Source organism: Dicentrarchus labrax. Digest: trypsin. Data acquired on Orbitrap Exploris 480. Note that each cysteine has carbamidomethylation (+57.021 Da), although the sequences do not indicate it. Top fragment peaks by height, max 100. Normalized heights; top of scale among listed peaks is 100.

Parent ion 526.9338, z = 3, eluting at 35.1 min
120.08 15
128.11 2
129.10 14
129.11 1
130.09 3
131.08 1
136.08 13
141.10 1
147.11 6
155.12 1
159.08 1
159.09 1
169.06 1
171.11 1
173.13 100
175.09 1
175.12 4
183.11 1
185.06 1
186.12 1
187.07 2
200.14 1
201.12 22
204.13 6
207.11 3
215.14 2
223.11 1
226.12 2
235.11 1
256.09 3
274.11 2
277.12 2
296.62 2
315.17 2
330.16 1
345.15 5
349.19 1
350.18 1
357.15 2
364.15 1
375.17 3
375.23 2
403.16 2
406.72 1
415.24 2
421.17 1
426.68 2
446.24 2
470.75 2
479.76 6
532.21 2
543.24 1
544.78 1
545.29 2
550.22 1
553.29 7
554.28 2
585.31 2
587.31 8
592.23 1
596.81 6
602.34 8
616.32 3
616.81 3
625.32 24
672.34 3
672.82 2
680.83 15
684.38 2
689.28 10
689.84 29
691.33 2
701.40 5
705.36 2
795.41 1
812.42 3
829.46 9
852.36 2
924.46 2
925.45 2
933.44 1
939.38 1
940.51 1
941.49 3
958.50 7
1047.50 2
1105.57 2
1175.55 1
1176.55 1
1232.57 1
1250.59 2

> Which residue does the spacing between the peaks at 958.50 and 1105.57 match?
The residue mass of phenylalanine (F) is 147.07, which matches the gap of 147.07.

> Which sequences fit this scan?
SLEGSFEQVRNQGK (99%)

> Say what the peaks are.
imm F 120.08; y1-H2O 129.10; imm R 129.11; y1-NH3 130.09; y1 147.11; internal EG-CO 159.08; internal EG-H2O 169.06; a2 173.13; b2-H2O 183.11; y2-H2O 186.12; internal EG 187.07; b2 201.12; y2 204.13; internal SF-CO 207.11; internal SF 235.11; internal FE 277.12; y3-NH3 315.17; y7-NH3^2+ 406.72; y7^2+ 415.24; internal EGSF 421.17; y4 446.24; y8-H2O^2+ 470.75; y8^2+ 479.76; y9-NH3^2+ 544.78; y9^2+ 553.29; y5-NH3 585.31; y10^2+ 596.81; y5 602.34; y11^2+ 625.32; y12-H2O^2+ 680.83; y6-NH3 684.38; y12^2+ 689.84; y6 701.40; y7 829.46; y8-NH3 941.49; y8 958.50; y9 1105.57

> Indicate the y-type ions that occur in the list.
y1, y2, y4, y5, y6, y7, y8, y9, y10, y11 and y12.